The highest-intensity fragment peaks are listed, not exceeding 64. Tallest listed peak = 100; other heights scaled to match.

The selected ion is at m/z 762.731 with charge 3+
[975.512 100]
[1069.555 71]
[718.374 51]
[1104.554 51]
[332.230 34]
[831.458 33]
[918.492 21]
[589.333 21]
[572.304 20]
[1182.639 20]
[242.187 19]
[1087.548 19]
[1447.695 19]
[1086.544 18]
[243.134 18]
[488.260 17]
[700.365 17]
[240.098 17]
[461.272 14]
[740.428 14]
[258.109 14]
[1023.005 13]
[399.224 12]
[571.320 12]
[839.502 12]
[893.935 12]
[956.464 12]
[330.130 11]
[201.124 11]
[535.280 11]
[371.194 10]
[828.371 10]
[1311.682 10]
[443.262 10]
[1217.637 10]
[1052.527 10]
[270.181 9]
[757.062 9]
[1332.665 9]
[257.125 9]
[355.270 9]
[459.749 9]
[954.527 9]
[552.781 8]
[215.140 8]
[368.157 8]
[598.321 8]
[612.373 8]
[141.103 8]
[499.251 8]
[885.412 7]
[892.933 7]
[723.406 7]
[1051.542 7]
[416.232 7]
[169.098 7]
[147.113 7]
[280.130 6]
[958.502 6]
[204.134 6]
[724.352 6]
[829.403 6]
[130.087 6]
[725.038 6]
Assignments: 130.087: y1-NH3; 147.113: y1; 201.124: int(SL); 215.140: int(LE-CO); 240.098: int(EQ-H2O); 242.187: b2; 243.134: int(LE); 257.125: int(QQ); 258.109: int(EQ); 330.130: int(VDD); 332.230: y2; 355.270: b3; 371.194: int(LEQ); 416.232: y6^2; 443.262: y3-H2O; 459.749: y7^2; 461.272: y3; 488.260: y8^2; 499.251: int(LEQQ); 535.280: b9^2; 552.781: y9^2; 571.320: y4-H2O; 572.304: y4-NH3; 589.333: y4; 612.373: b5; 700.365: y5-H2O; 718.374: y5; 723.406: b6-NH3; 724.352: y12^2; 725.038: y18^3; 740.428: b6; 757.062: precursor-NH3^3; 829.403: y14-NH3^2; 831.458: y6; 839.502: b7; 892.933: y15-H2O^2; 918.492: y7; 954.527: b8; 975.512: y8; 1023.005: y17^2; 1051.542: b9-H2O; 1052.527: b9-NH3; 1069.555: b9; 1086.544: y9-H2O; 1087.548: y9-H2O M+1; 1104.554: y9; 1182.639: b10; 1217.637: y10; 1311.682: b11; 1332.665: y11; 1447.695: y12
Suggested sequence: IKLEQQVDDLEGSLEQEK[Carbamidomethyl]K
Estimated confidence: moderate
Next best: -
Precursor neutral mass: 2285.171 Da

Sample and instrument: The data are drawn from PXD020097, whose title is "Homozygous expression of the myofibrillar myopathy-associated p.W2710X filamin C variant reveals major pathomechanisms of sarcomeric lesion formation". The specimen is from Mus musculus. Experimental condition: material: soleus muscle fiber sarcoplasm, laser-microdissected; extract: tryptic digest. Digestion protease: trypsin. MS/MS acquired on Q Exactive.